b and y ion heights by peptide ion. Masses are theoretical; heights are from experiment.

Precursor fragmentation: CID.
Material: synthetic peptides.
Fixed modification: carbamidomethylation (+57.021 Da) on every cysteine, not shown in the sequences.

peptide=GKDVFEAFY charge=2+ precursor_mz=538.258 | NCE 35
182.08|420 [y1],
186.12|30 [b2],
301.15|50 [b3],
329.15|340 [y2],
374.19|10 [b7 2+],
400.19|580 [y3],
447.72|230 [b8 2+],
509.75|50 [y8 2+],
529.23|770 [y4],
547.29|220 [b5],
676.33|680 [b6],
747.37|340 [b7],
775.37|20 [y6],
890.39|40 [y7],
894.44|1000 [b8]

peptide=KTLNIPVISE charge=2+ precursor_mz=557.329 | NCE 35
235.09|490 [y2],
343.23|20 [b3],
348.18|140 [y3],
383.74|80 [b7 2+],
440.29|120 [b8 2+],
447.24|30 [y4],
457.28|50 [b4],
483.80|470 [b9 2+],
544.30|900 [y5],
570.36|780 [b5],
657.38|70 [y6],
667.41|20 [b6],
766.48|310 [b7],
771.42|40 [y7],
879.57|1000 [b8],
884.51|10 [y8],
966.60|520 [b9],
985.56|30 [y9]

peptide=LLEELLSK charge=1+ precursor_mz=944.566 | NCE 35
347.23|230 [y3],
356.22|200 [b3],
460.31|370 [y4],
485.26|630 [b4],
589.36|500 [y5],
598.34|1000 [b5],
711.43|740 [b6],
718.40|540 [y6],
798.46|370 [b7],
831.48|170 [y7]

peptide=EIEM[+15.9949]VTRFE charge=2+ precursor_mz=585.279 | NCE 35
243.13|41 [b2],
276.64|155 [y4 2+],
295.13|907 [y2],
326.18|62 [y5 2+],
372.18|52 [b3],
399.69|62 [y6 2+],
438.22|165 [b7 2+],
451.23|752 [y3],
464.22|381 [y7 2+],
511.75|392 [b8 2+],
519.21|93 [b4],
520.76|165 [y8 2+],
552.28|1000 [y4],
618.28|165 [b5],
651.35|433 [y5],
719.33|144 [b6],
798.38|206 [y6],
875.43|825 [b7],
927.42|247 [y7],
1022.50|258 [b8],
1040.51|21 [y8]

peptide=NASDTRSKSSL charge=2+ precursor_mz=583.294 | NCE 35
186.09|162 [b2],
219.13|88 [y2],
261.15|15 [y5 2+],
273.12|29 [b3],
306.17|74 [y3],
339.20|59 [y6 2+],
388.15|74 [b4],
389.72|323 [y7 2+],
430.71|74 [b8 2+],
434.26|177 [y4],
447.24|118 [y8 2+],
474.23|412 [b9 2+],
489.19|44 [b5],
490.75|618 [y9 2+],
517.75|926 [b10 2+],
521.29|147 [y5],
526.27|1000 [y10 2+],
645.30|118 [b6],
677.39|59 [y6],
732.33|74 [b7],
778.44|471 [y7],
860.42|485 [b8],
893.47|235 [y8],
947.45|44 [b9],
980.50|588 [y9],
1034.49|44 [b10]

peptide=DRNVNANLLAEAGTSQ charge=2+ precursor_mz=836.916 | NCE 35
272.14|20 [b2],
335.16|30 [y3],
386.18|20 [b3],
392.18|140 [y4],
463.21|280 [y5],
485.25|90 [b4],
541.29|10 [b10 2+],
592.26|340 [y6],
599.29|130 [b5],
605.81|40 [b11 2+],
641.33|70 [b12 2+],
663.29|650 [y7],
670.33|230 [b6],
720.37|180 [b14 2+],
763.88|240 [b15 2+],
776.38|430 [y8],
779.40|160 [y15 2+],
784.37|150 [b7],
889.46|130 [y9],
897.45|500 [b8],
1003.51|150 [y10],
1010.54|1000 [b9],
1074.54|80 [y11],
1081.57|820 [b10],
1188.59|80 [y12],
1210.62|700 [b11],
1281.65|600 [b12],
1287.65|20 [y13],
1338.68|120 [b13],
1401.70|30 [y14],
1439.72|270 [b14],
1526.76|110 [b15]

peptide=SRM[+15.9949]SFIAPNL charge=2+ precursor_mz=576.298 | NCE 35
246.14|40 [y2],
343.20|740 [y3],
414.23|360 [y4],
453.73|60 [b8 2+],
478.21|10 [b4],
510.75|140 [b9 2+],
527.32|40 [y5],
532.78|30 [y9 2+],
625.28|50 [b5],
738.36|440 [b6],
809.40|1000 [b7],
908.45|20 [y8]

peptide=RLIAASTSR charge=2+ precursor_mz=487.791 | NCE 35
175.12|684 [y1],
225.62|316 [y4 2+],
227.66|53 [b4 2+],
262.15|53 [y2],
270.19|105 [b2],
383.28|211 [b3],
400.73|105 [b8 2+],
409.74|53 [y8 2+],
450.23|211 [y4],
454.31|316 [b4],
521.27|211 [y5],
525.35|421 [b5],
592.30|421 [y6],
612.38|316 [b6],
705.39|684 [y7],
713.43|368 [b7],
800.46|579 [b8],
818.47|1000 [y8]

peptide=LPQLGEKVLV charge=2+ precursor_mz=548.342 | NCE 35
211.14|50 [b2],
231.17|160 [y2],
330.24|10 [y3],
339.20|160 [b3],
383.73|20 [b7 2+],
433.26|220 [b8 2+],
443.27|250 [y8 2+],
452.29|240 [b4],
458.33|80 [y4],
489.80|630 [b9 2+],
491.80|1000 [y9 2+],
509.31|50 [b5],
587.38|50 [y5],
638.35|250 [b6],
644.40|370 [y6],
757.48|190 [y7],
766.45|130 [b7],
865.51|380 [b8],
885.54|110 [y8],
978.60|150 [b9],
982.59|20 [y9]

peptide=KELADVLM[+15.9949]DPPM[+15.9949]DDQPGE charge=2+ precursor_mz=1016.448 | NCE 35
302.13|60 [y3],
371.23|10 [b3],
430.19|10 [y4],
442.27|20 [b4],
557.29|60 [b5],
656.36|110 [b6],
769.45|150 [b7],
865.88|100 [b15 2+],
904.34|50 [y8],
914.41|30 [b16 2+],
916.48|210 [b8],
942.92|60 [b17 2+],
1001.39|960 [y9],
1031.51|1000 [b9],
1116.42|200 [y10],
1128.56|30 [b10],
1263.45|110 [y11],
1372.65|30 [b12],
1376.53|120 [y12],
1475.60|40 [y13],
1487.68|40 [b13],
1590.63|30 [y14],
1602.70|60 [b14],
1661.67|10 [y15],
1730.76|290 [b15]

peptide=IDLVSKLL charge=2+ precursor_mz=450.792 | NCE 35
229.12|182 [b2],
245.19|91 [y2],
280.19|36 [y5 2+],
328.70|55 [b6 2+],
336.74|164 [y6 2+],
342.20|182 [b3],
373.28|109 [y3],
385.24|73 [b7 2+],
394.25|109 [y7 2+],
441.27|1000 [b4],
460.31|291 [y4],
528.30|55 [b5],
559.38|327 [y5],
656.40|146 [b6],
672.47|291 [y6],
769.48|127 [b7],
787.49|55 [y7]